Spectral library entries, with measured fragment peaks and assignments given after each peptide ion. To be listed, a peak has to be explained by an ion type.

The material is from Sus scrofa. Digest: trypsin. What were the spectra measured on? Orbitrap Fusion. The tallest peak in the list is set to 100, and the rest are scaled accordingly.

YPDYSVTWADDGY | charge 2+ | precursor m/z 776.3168
136.075(100.0) [immonium Y]
159.091(36.9) [immonium W]
182.081(97.5) [y1]
239.103(73.0) [y2]
354.128(19.6) [y3]
376.151(52.3) [b3]
451.145(28.0) [y4-H2O]
707.300(28.5) [b6-H2O]
725.316(34.7) [b6]
726.272(32.6) [y6]
Estimated probability: 0.99

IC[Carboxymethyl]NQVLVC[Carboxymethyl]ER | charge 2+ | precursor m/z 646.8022
175.118(7.8) [y1]
243.109(12.3) [int(NQ)]
247.111(34.1) [a2]
275.106(23.1) [b2]
276.064(4.9) [int(C[Carboxymethyl]N)]
304.161(2.6) [y2]
342.176(6.0) [int(NQV)]
389.149(5.7) [b3]
404.123(10.1) [int(C[Carboxymethyl]NQ)]
465.176(28.4) [y3]
500.184(3.3) [b4-NH3]
503.192(7.5) [int(C[Carboxymethyl]NQV)]
517.208(11.8) [b4]
564.244(40.4) [y4]
581.751(2.4) [y9-NH3++]
588.281(2.9) [a5]
599.250(6.8) [b5-NH3]
616.274(11.0) [b5]
638.292(3.1) [precursor-NH3++]
677.328(100.0) [y5]
776.396(57.4) [y6]
887.430(6.0) [y7-NH3]
904.453(17.9) [y7]
1001.476(5.8) [y8-NH3]
1018.495(46.0) [y8]
1162.482(4.6) [y9-NH3]
1179.508(19.6) [y9]
Estimated probability: 0.99

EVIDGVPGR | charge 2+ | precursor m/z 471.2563
102.055(4.0) [a1]
175.119(14.0) [y1]
185.165(8.3) [int(VI-CO)]
201.123(79.0) [a2]
211.108(15.2) [b2-H2O]
213.159(5.6) [int(VI)]
229.118(39.6) [b2]
286.140(13.2) [int(IDG)]
312.167(11.5) [y3-NH3]
324.192(5.4) [b3-H2O]
329.194(71.6) [y3]
428.262(7.4) [y4]
439.220(3.8) [b4-H2O]
485.284(76.9) [y5]
496.240(5.6) [b5-H2O]
595.304(3.5) [b6-H2O]
600.311(100.0) [y6]
713.395(64.6) [y7]
Estimated probability: 0.99